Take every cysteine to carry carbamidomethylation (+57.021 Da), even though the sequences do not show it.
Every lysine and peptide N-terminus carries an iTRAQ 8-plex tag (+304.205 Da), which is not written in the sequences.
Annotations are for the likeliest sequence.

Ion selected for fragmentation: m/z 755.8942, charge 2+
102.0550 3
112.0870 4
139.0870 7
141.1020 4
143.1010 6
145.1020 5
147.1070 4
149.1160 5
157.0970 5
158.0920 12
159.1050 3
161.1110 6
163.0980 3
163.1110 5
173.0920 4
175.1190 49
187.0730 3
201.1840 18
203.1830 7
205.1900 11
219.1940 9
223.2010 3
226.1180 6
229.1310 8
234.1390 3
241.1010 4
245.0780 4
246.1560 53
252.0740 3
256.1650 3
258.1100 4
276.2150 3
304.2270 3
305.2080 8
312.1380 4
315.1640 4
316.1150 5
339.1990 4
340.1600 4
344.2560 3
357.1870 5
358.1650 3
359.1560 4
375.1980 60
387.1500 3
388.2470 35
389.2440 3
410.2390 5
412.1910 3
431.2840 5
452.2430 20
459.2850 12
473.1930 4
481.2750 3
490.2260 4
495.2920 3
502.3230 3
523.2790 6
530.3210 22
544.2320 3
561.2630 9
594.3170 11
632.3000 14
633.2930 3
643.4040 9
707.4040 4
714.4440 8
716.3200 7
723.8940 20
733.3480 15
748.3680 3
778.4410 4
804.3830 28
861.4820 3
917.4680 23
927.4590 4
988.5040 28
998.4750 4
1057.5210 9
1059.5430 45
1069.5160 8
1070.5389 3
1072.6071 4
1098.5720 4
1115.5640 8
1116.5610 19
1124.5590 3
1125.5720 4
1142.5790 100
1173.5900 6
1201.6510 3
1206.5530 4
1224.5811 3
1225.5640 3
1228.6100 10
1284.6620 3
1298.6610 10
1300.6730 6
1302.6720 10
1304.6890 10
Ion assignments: 175.12 [y1 +R] | 246.16 [y2 +A] | 375.20 [y3 +E] | 490.23 [y4 +D] | 561.26 [y5 +A] | 632.30 [y6 +A] | 733.35 [y7 +T] | 804.38 [y8 +A] | 917.47 [y9 +L] | 988.50 [y10 +A] | 1059.54 [y11 +A] | 452.24 [b1 +M(ox)] | 523.28 [b2 +A] | 594.32 [b3 +A] | 707.40 [b4 +L] | 778.44 [b5 +A] | 158.09 [y1-NH3] | 229.13 [y2-NH3] | 357.19 [y3-H2O] | 473.19 [y4-NH3] | 544.23 [y5-NH3] | 716.32 [y7-NH3] | 459.29 [b2-CH4SO] | 530.32 [b3-CH4SO] | 643.40 [b4-CH4SO] | 714.44 [b5-CH4SO] | 861.48 [b6-H2O] | 495.29 [a2] | 723.89 [parent-CH4SO++] | 173.09 [int(AT)] | 187.07 [int(AD)] | 245.08 [int(DE)] | 256.17 [int(AAL)] | 258.11 [int(AAD)] | 315.16 [int(ATAA)] | 316.12 [int(ADE)] | 359.16 [int(TAAD)] | 387.15 [int(AADE)] | 102.06 [immonium E] | 112.09 [immonium R-NH3]
Interpretation: M(ox)AALATAADEAR
Estimated confidence: high, 99%
Mods: oxidation on M1 | Precursor error: -1.7 ppm | Share of listed intensity explained: 54% | Bonds covered: 11 of 11 | Precursor neutral mass: 1509.774 Da

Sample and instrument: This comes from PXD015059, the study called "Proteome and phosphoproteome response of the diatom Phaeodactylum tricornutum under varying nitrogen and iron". Sample source (organism): Phaeodactylum tricornutum. Conditions of this sample: material: cells. For digestion, trypsin was used. The data come from LTQ Orbitrap Velos.